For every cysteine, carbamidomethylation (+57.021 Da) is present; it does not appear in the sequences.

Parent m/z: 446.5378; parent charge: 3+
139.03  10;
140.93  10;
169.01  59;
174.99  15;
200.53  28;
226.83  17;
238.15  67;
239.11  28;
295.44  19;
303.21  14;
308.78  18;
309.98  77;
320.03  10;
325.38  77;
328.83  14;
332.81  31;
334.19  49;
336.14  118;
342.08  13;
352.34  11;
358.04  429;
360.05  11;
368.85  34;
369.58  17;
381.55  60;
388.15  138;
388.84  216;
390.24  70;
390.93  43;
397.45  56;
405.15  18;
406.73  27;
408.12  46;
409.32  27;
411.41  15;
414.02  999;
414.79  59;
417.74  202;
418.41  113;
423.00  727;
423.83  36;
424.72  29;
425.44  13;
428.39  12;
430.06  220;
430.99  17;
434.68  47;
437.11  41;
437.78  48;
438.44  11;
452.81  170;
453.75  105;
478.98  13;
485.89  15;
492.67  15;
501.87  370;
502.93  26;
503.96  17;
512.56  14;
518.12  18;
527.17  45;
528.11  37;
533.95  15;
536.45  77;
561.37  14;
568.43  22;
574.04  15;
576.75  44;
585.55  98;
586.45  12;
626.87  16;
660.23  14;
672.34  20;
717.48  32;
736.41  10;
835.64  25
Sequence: APS[Phospho]PAPAVS[Phospho]PKR (prob. 99%)
Mods: phosphorylation on S3 and phosphorylation on S9
Calculated monoisotopic mass: 1336.5942 Da
Share of listed intensity explained: 59%
Order not shown by the fragments: P4-A5, P6-A7, V8-R12
Fragment assignments:
417.74	y7^2
501.87	y9^2
585.55	y10^2
423.00	y11^3
169.01	b2
336.14	b3
672.34	b7
568.43	y5-98
368.85	y7-98^2
452.81	y9-98^2
536.45	y10-98^2
358.04	y10-98^3
238.15	b3-98
414.02	p-98^3

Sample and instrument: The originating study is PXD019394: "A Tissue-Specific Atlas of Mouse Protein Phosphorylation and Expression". This sample is of Mus musculus origin. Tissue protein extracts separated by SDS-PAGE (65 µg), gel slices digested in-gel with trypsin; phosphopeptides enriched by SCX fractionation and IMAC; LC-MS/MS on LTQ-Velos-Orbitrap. Sample details: run type: fraction series; material: testis; extract: phosphopeptides, SCX-IMAC enrichment; fraction: 5. Digestion protease: trypsin. Fragmentation: CID. MS2 resolution: low (0.5 m/z tolerance).